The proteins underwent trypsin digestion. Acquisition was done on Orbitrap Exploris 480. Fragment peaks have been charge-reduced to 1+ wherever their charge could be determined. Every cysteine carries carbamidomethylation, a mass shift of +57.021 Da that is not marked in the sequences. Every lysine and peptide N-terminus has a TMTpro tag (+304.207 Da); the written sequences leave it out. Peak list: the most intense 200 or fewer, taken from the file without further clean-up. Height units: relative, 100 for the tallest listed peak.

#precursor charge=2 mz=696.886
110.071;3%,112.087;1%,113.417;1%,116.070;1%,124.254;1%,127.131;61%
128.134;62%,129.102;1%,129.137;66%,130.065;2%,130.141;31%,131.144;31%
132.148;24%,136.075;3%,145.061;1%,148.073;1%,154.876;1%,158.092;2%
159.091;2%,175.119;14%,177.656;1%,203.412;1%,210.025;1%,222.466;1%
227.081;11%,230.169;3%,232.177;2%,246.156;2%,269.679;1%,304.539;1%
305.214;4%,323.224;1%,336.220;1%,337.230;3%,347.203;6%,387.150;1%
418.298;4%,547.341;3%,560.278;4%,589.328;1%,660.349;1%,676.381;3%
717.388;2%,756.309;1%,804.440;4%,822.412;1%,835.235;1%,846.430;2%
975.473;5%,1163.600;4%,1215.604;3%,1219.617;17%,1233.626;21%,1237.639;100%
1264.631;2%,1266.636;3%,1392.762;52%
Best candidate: LEEQIETAR (secure, 99%)
Modifications: only the fixed ones; Intensity explained: 65%
Matched peaks:
reporter	129.137
reporter	128.134
reporter	127.131
parent	1392.762
reporter	130.141
reporter	131.144
reporter	132.148
y1	175.119
y3	347.203
y8	975.473
b1	418.298
b4	804.440
intact tag	305.214
b2	547.341
b3	676.381
y7	846.430
y1-NH3	158.092
y6	717.388
y2	246.156
y5	589.328
imm R-NH3	112.087